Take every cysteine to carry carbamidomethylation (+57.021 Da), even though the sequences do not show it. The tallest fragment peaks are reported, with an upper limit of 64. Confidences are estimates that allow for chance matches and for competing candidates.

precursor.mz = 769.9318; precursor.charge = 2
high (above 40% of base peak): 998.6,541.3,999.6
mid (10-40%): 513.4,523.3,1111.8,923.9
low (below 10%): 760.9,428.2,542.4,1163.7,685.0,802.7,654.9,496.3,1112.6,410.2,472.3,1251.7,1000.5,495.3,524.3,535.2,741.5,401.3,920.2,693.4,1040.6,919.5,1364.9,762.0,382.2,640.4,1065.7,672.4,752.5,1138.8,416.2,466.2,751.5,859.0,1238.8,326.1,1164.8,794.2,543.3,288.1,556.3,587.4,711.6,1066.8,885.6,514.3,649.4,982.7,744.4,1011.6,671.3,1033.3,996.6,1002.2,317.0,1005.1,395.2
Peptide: GLAGEIPTQEAAILR [99%]
Modified residues: none; Chemical formula: C67H115N19O22; Theoretical neutral mass: 1537.8464 Da; Precursor neutral mass: 1537.849 Da
Ion assignments: 288.1 [y2]; 401.3 [y3]; 472.3 [y4]; 672.4 [y6]; 998.6 [y9]; 1111.8 [y10]; 556.3 [y10²⁺]; 649.4 [y12²⁺]; 685.0 [y13²⁺]; 741.5 [y14²⁺]; 428.2 [b5]; 541.3 [b6]; 996.6 [b10]; 1251.7 [b13]; 1364.9 [b14]; 410.2 [b5-H2O]; 523.3 [b6-H2O]; 513.4 [a6]; 760.9 [precursor-H2O²⁺]; 542.4 [b6 iso1]; 999.6 [y9 iso1]; 1112.6 [y10 iso1]

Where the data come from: The sample is from Cutibacterium granulosum DSM 20700. Enzyme: trypsin. Instrument: Orbitrap Fusion Lumos (fragmentation by CID). Fragment m/z values are accurate only to about 0.5.